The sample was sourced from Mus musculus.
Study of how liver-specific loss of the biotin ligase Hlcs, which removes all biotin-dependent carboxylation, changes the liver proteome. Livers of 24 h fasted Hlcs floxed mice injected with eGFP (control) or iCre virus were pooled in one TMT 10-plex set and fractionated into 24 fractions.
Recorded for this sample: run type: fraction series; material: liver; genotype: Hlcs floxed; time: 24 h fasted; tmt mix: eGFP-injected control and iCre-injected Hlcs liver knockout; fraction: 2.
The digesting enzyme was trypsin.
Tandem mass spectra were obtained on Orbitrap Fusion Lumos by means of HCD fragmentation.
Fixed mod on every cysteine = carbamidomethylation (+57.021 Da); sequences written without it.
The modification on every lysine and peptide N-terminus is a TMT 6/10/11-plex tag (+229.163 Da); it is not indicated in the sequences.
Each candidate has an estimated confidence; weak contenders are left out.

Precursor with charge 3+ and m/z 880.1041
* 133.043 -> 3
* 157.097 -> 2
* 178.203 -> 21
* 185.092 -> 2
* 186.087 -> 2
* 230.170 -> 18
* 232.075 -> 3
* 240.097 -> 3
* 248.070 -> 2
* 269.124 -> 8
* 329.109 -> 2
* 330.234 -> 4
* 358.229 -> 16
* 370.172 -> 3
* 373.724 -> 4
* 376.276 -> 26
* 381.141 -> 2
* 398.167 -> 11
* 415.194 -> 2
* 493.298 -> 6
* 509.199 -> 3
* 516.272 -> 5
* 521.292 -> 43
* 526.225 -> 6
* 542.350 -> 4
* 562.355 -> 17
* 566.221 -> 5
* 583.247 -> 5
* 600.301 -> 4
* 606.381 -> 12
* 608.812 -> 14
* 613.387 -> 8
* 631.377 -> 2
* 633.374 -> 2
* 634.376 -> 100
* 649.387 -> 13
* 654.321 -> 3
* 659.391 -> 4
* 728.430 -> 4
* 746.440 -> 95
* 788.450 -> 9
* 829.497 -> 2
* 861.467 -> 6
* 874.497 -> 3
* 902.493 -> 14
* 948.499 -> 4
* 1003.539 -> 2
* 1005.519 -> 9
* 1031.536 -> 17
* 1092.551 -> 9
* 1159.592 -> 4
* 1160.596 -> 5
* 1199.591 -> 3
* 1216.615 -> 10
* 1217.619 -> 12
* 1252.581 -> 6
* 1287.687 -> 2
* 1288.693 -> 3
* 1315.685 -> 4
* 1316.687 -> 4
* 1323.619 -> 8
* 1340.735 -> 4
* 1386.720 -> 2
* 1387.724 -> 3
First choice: QYLPGNEQGVACSGSDPSWK
Match probability: 99%
Formula: C109[13C]8H178N28[15N]2O37S
Theoretical neutral mass: 2637.2899 Da
Precursor error: +0.2 ppm
Cleavages seen: 18 of 19
Matched peaks: 133.04 imm. C(cam); 157.10 GV internal; 185.09 PS internal; 186.09 QG internal; 230.17 intact tag; 232.08 AC internal; 248.07 CS internal; 269.12 PGN internal; 330.23 a1; 358.23 b1; 373.72 y4²⁺; 376.28 y1; 398.17 PGNE internal; 493.30 a2; 521.29 b2; 526.23 PGNEQ internal; 562.36 y2; 583.25 PGNEQG internal; 606.38 a3; 631.38 y3-H2O; 634.38 b3; 649.39 y3; 728.43 y4-H2O; 746.44 y4; 788.45 b5; 861.47 y5; 874.50 a6; 902.49 b6; 948.50 y6; 1003.54 a7; 1005.52 y7; 1031.54 b7; 1092.55 y8; 1159.59 b8; 1160.60 b8 13C; 1199.59 b9-NH3; 1216.62 b9; 1217.62 b9 13C; 1252.58 y9; 1287.69 a10; 1288.69 a10 13C; 1315.69 b10; 1316.69 b10 13C; 1323.62 y10; 1386.72 b11; 1387.72 b11 13C